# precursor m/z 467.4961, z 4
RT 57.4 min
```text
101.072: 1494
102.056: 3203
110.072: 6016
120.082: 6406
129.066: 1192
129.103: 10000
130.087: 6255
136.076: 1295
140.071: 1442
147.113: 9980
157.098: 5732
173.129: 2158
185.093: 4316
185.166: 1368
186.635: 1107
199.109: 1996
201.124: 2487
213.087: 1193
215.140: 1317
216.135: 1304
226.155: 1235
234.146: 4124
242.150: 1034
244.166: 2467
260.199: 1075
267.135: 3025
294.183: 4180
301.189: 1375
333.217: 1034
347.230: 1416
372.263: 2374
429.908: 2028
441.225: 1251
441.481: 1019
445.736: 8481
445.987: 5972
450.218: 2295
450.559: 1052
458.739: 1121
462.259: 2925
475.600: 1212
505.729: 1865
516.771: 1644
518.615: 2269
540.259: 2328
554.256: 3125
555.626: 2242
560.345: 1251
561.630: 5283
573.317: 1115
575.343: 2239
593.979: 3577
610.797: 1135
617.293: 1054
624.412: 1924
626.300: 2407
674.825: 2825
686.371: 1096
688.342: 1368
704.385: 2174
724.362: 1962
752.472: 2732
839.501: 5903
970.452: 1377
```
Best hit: SPEEMRQQAHIQVVSK
Estimated probability: 99%
Mass error: +7.2 ppm; Share of listed intensity explained: 48%; Taxon: Homo sapiens; Precursor neutral mass: 1865.955 Da
Assignments:
101.072: Imm-Q
102.056: Imm-E
110.072: Imm-H
129.103: y1-H2O
130.087: y1-NH3
147.113: y1
157.098: a2
185.093: b2
216.135: y2-H2O
234.146: y2
333.217: y3
445.736: y15++++
445.987: y15++++ M+1
475.600: y12+++
518.615: y13+++
560.345: y5
561.630: y14+++
593.979: y15+++
704.385: y12-NH3++

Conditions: Organism(s): Homo sapiens. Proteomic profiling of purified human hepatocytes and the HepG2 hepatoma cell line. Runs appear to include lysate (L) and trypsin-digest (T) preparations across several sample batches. Conditions of this sample: method: Q Exactive, LC-MS/MS. Protein digestion was performed with trypsin. Fragmentation used: HCD.